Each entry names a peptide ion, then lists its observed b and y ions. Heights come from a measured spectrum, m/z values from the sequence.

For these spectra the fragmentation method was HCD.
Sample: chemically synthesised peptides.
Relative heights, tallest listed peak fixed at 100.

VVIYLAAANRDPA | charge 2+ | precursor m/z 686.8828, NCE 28
785.390   100% = y8+ / 714.353   67% = y7+ / 199.144   58% = b2+ / 898.474   47% = y9+ / 1061.537   43% = y10+
312.228   43% = b3+ / 643.316   42% = y6+ / 187.108   39% = y2+ / 475.292   31% = b4+ / 1186.658   26% = b11+
572.279   24% = y5+ / 1174.621   21% = y11+ / 588.376   12% = b5+ / 659.413   10% = b6+ / 302.135   7% = y3+
1071.631   7% = b10+ / 458.236   6% = y4+ / 730.450   5% = b7+ / 531.272   4% = y10++ / 587.814   3% = y11++
801.487   2% = b8+ / 642.359   2% = b12++ / 449.741   2% = y9++ / 1273.690   1% = y12+ / 593.833   1% = b11++

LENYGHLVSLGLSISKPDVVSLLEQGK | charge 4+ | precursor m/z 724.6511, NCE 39
1184.652   100% = y11+ / 243.134   96% = b2+ / 774.436   91% = y7+ / 574.320   86% = y5+ / 461.235   77% = y4+
332.193   67% = y3+ / 204.134   57% = y2+ / 714.321   55% = b6+ / 827.405   44% = b7+ / 147.113   37% = y1+
926.473   29% = b8+ / 873.504   25% = y8+ / 1183.611   24% = b11+ / 800.451   21% = y15++ / 1013.505   21% = b9+
357.177   19% = b3+ / 357.664   17% = b6++ / 414.206   14% = b7++ / 1087.599   14% = y10+ / 592.830   14% = y11++
885.504   13% = y17++ / 657.377   12% = y19+++ / 700.393   12% = y13++ / 1399.779   12% = y13+ / 972.572   11% = y9+
571.317   10% = b16+++ / 1296.695   10% = b12+ / 1126.589   9% = b10+ / 656.877   9% = y12++ / 792.425   7% = b15++
692.367   6% = b13++ / 856.473   6% = b16++ / 962.512   6% = b18++ / 756.935   5% = y14++ / 507.256   5% = b9++
344.205   4% = y6++

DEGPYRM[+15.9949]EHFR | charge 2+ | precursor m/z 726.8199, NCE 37
175.119   100% = y1+ / 459.246   53% = y3+ / 245.077   26% = b2+ / 588.289   21% = y4+ / 322.187   21% = y2+
669.306   20% = y10++ / 718.315   16% = b6+ / 604.785   12% = y9++

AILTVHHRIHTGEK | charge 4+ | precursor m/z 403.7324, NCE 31
557.797   100% = y9++ / 657.855   87% = y11++ / 476.600   66% = y12+++ / 489.267   65% = y8++ / 489.272   65% = b13+++
607.331   61% = y10++ / 438.906   36% = y11+++ / 372.200   24% = y9+++ / 185.128   24% = b2+ / 977.528   22% = y8+
147.113   22% = y1+ / 434.225   21% = y4+ / 405.223   19% = y10+++ / 714.397   16% = y12++ / 420.738   11% = y7++
333.177   11% = y3+ / 840.469   9% = y7+ / 571.283   9% = y5+ / 684.367   8% = y6+ / 276.155   3% = y2+
342.687   2% = y6++

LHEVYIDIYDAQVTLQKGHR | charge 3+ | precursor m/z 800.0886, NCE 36
251.150   100% = b2+ / 839.485   75% = y7+ / 380.193   71% = b3+ / 175.119   51% = y1+ / 938.553   46% = y8+
870.436   43% = b7+ / 1415.739   29% = y12+ / 1137.649   29% = y10+ / 1066.612   29% = y9+ / 625.353   28% = y5+
1252.676   26% = y11+ / 983.520   24% = b8+ / 479.261   20% = b4+ / 642.325   19% = b5+ / 738.437   18% = y6+
755.409   16% = b6+ / 497.294   14% = y4+ / 822.429   14% = y14++ / 369.199   14% = y3+ / 240.134   13% = b4++

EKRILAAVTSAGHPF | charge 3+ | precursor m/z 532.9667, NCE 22
716.336   100% = y7+ / 441.282   93% = b8++ / 615.289   64% = y6+ / 491.806   55% = b9++ / 667.881   37% = b13++
263.139   37% = y2+ / 528.257   34% = y5+ / 358.672   34% = y7++ / 166.086   27% = y1+ / 391.748   24% = b7++
535.322   20% = b10++ / 457.219   18% = y4+ / 782.488   17% = b7+ / 881.557   16% = b8+ / 570.840   12% = b11++
408.206   10% = y8++ / 815.405   8% = y8+ / 356.229   6% = b6++ / 711.451   6% = b6+ / 640.414   3% = b5+
308.148   3% = y6++ / 400.198   3% = y3+ / 886.442   3% = y9+

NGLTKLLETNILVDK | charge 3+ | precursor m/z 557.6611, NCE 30
701.419   100% = y6+ / 474.292   98% = y4+ / 361.208   64% = y3+ / 262.140   63% = y2+ / 587.376   41% = y5+
147.113   35% = y1+ / 693.914   32% = y12++ / 172.072   31% = b2+ / 802.467   31% = y7+ / 931.509   27% = y8+
285.156   24% = b3+ / 778.967   23% = y14++ / 1157.678   19% = y10+ / 1044.594   16% = y9+ / 627.382   14% = b6+
970.557   13% = b9+ / 643.390   12% = y11++ / 750.456   11% = y13++ / 740.466   5% = b7+ / 1084.600   5% = b10+
401.737   3% = y7++

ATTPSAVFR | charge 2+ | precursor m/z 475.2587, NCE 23
676.378   100% = y6+ / 338.692   70% = y6++ / 389.216   62% = y7++ / 777.425   28% = y7+ / 173.092   10% = b2+
579.325   9% = y5+ / 492.293   4% = y4+ / 421.256   3% = y3+ / 322.187   2% = y2+ / 274.140   2% = b3+
439.740   1% = y8++ / 175.119   1% = y1+ / 878.473   1% = y8+ / 628.330   1% = b7+ / 290.166   1% = y5++

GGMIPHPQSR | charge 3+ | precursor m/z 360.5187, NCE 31
487.262   100% = y4+ / 361.191   23% = y6++ / 312.664   23% = y5++ / 721.374   15% = y6+ / 624.321   9% = y5+
175.119   7% = y1+ / 244.135   7% = y4++ / 115.050   5% = b2+ / 417.733   4% = y7++ / 246.091   4% = b3+
390.210   3% = y3+ / 262.151   2% = y2+ / 834.458   1% = y7+ / 483.253   1% = y8++

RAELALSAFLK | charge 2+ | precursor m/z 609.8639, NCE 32
147.113   100% = y1+ / 959.531   93% = b9+ / 812.462   88% = b8+ / 260.197   79% = y2+ / 1072.615   39% = b10+
407.265   23% = y3+ / 741.425   18% = b7+ / 371.216   16% = b7++ / 654.393   16% = b6+ / 541.309   15% = b5+
565.334   9% = y5+ / 357.188   8% = b3+ / 478.302   8% = y4+ / 406.735   7% = b8++ / 327.700   7% = b6++
480.269   5% = b9++ / 470.272   4% = b4+ / 862.540   3% = y8+ / 678.419   3% = y6+ / 1062.619   2% = y10+
749.456   2% = y7+ / 228.146   2% = b2+ / 271.158   1% = b5++ / 991.582   1% = y9+ / 536.811   1% = b10++
496.295   1% = y9++

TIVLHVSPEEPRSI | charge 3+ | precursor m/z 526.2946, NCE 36
472.288   100% = y4+ / 914.458   98% = y8+ / 827.426   59% = y7+ / 1013.526   51% = y9+ / 110.071   50% = imm H
215.139   33% = b2+ / 575.796   25% = y10++ / 601.330   21% = y5+ / 730.373   16% = y6+ / 414.217   12% = y7++
332.213   10% = b6++ / 1150.585   8% = y10+ / 564.350   8% = b5+ / 314.207   7% = b3+ / 681.872   4% = y12++
750.451   4% = b7+ / 632.338   4% = y11++ / 236.648   4% = y4++ / 663.419   3% = b6+ / 375.235   2% = y3+
427.292   2% = b4+ / 282.679   1% = b5++ / 457.733   1% = y8++ / 976.546   1% = b9+ / 553.298   1% = b10++
132.102   1% = y1+ / 1263.669   1% = y11+ / 738.414   1% = y13++

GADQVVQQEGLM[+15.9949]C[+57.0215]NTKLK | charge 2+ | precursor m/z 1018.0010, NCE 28
1564.782   100% = y13+ / 1465.714   92% = y12+ / 1080.554   71% = y9+ / 471.220   64% = b5+ / 1209.597   59% = y10+
570.288   51% = b6+ / 372.151   48% = b4+ / 1337.655   47% = y11+ / 244.093   46% = b3+ / 782.895   43% = y13++
896.458   37% = y15++ / 953.972   25% = y16++ / 910.448   25% = y7+ / 955.448   24% = b9+ / 763.413   22% = y6+
733.361   20% = y12++ / 832.429   17% = y14++ / 698.347   17% = b7+ / 826.405   17% = b8+ / 388.292   11% = y3+
260.197   10% = y2+ / 1663.851   9% = y14+ / 603.382   9% = y5+

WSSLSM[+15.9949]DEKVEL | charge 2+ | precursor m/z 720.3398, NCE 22
654.792   100% = b11++ / 1179.535   39% = b10+ / 966.445   34% = y8+ / 1166.561   34% = y10+ / 274.119   22% = b2+
261.145   19% = y2+ / 1253.593   14% = y11+ / 590.271   14% = b10++ / 1080.467   13% = b9+ / 1079.529   11% = y9+
879.413   10% = y7+ / 488.308   9% = y4+ / 583.784   8% = y10++ / 952.372   7% = b8+ / 360.213   7% = y3+
732.377   7% = y6+ / 823.329   6% = b7+ / 132.102   6% = y1+ / 617.350   5% = y5+ / 1308.578   5% = b11+
474.235   4% = b4+ / 361.151   4% = b3+ / 540.737   3% = b9++ / 708.302   3% = b6+ / 561.267   2% = b5+
483.726   2% = y8++